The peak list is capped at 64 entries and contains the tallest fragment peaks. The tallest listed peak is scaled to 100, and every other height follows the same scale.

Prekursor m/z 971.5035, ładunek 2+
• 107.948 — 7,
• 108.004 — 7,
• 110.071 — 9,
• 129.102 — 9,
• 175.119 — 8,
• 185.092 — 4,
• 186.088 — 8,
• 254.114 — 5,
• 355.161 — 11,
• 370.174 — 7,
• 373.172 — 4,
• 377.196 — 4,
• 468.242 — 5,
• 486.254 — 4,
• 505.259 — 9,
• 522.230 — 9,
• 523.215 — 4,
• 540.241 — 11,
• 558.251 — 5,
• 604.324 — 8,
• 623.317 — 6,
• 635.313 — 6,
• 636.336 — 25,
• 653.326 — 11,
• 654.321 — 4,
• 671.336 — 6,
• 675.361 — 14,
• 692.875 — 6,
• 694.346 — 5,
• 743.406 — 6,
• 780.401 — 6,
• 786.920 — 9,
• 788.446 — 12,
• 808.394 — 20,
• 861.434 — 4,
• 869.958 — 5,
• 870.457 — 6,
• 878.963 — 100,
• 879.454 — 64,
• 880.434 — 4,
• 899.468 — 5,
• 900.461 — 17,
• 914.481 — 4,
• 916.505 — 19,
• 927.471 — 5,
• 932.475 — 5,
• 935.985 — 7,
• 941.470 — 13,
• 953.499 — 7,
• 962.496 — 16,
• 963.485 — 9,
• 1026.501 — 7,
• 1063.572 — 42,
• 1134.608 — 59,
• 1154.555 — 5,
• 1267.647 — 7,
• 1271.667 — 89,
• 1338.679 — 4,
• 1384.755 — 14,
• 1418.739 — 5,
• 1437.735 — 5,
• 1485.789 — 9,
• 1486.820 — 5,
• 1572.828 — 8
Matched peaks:
110.071  H immonium
175.119  y(1)
185.092  int(PS)
186.088  b(2)
370.174  b(4)
373.172  int(PSST)
377.196  y(3)
486.254  int(PSSTI)
505.259  y(4)
540.241  b(6)-H2O
558.251  b(6)
604.324  y(5)
623.317  int(PSSTIH)
636.336  y(11)++
653.326  b(7)-H2O
671.336  b(7)
675.361  y(6)
692.875  y(12)++
743.406  y(13)++
780.401  a(8)
786.920  y(14)++
788.446  y(7)
808.394  b(8)
869.958  y(16)-H2O++
870.457  y(16)-NH3++
878.963  y(16)++
899.468  y(8)-NH3
916.505  y(8)
927.471  y(17)-NH3++
935.985  y(17)++
962.496  precursor-H2O++
1026.501  b(10)
1063.572  y(9)
1134.608  y(10)
1154.555  b(11)
1267.647  b(12)
1271.667  y(11)
1338.679  b(13)
1384.755  y(12)
1437.735  b(14)
1485.789  y(13)
1572.828  y(14)
Best candidate: ANPSSTIHAFQLAVQMAR
Estimated probability: 0.99
Mods: none; Bond coverage: 15 of 17; Source protein: 4-hydroxythreonine-4-phosphate dehydrogenase (Amuc_1477, B2UL26); Residues: 270-287; Observed mass: 1940.992 Da

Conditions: The biological source of the sample is Akkermansia muciniphila ATCC BAA-835. Sample details: strain: MucT (ATCC BAA-835); material: cells; medium: basal medium; treatment: vehicle control; time: 12 h. Cleavage enzyme: trypsin. Instrument: Orbitrap Exploris 480 (fragmentation by HCD).